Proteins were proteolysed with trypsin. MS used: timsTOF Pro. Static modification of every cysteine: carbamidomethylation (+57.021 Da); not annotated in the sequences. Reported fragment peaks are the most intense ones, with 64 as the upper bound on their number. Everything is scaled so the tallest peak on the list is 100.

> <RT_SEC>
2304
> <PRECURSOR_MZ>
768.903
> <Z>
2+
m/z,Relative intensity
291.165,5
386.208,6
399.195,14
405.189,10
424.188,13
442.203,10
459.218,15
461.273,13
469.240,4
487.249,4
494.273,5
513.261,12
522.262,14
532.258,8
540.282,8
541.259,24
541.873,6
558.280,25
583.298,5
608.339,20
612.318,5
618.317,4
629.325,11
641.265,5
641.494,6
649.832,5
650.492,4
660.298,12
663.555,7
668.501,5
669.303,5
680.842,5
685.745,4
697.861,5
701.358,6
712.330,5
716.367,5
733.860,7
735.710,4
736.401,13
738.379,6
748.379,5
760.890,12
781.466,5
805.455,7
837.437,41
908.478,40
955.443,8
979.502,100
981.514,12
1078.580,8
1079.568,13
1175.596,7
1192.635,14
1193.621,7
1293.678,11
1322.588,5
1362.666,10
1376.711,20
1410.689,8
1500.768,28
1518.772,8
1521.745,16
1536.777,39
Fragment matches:
291.165  y3
461.273  y5
608.339  y6
736.401  y7
837.437  y8
908.478  y9
979.502  y10
1078.580  y11
1192.635  y12
1293.678  y13
697.861  y14++
459.218  b5
558.280  b6
629.325  b7
1175.596  y12-NH3
1376.711  y14-H2O
540.282  b6-H2O
541.259  b6-NH3
Proposed peptide: AATTNVAATQFAVSGK
Est. probability: 0.99
PTMs: none | Elemental formula: C66H109N19O23 | Matched intensity: 49% | Observed mass: 1535.791 Da